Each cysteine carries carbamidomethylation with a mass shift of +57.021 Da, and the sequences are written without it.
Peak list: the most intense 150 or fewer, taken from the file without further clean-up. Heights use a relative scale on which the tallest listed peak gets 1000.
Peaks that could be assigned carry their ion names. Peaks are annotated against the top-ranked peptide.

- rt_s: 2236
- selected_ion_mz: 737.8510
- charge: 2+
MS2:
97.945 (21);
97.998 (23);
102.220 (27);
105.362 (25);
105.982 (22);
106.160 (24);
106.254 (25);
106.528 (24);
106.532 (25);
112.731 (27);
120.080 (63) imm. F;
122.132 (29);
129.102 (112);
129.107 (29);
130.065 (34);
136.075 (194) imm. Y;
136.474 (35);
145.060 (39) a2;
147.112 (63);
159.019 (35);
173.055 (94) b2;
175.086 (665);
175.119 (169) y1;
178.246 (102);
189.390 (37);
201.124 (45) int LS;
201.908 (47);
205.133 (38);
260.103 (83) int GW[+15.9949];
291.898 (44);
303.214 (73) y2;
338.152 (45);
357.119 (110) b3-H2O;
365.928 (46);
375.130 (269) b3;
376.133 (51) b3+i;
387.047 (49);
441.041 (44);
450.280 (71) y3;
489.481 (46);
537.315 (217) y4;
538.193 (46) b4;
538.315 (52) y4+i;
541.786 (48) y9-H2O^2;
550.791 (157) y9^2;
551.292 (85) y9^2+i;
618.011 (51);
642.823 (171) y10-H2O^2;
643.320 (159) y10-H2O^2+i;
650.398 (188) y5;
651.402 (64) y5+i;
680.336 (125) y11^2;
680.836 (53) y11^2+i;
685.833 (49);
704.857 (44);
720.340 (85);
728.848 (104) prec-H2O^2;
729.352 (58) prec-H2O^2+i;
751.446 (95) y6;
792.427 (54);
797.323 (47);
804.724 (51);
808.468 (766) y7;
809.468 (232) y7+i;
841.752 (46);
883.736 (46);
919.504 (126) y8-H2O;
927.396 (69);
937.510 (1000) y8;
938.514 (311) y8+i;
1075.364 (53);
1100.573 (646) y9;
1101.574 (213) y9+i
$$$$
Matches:
- DGW[+15.9949]YEGTLSFKR 90%
Mods: oxidation on W3; Chemical formula: C67H95N17O21; Backbone bonds with an ion: 11 of 11; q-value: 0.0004; Residues whose order the peaks leave open: none

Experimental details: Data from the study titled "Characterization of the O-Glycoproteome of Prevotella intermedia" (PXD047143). This one is from Prevotella intermedia ATCC 25611 = DSM 20706. Sample details: strain: ATCC 25611. Digestion protease: trypsin. Spectrometer: Orbitrap Fusion Lumos.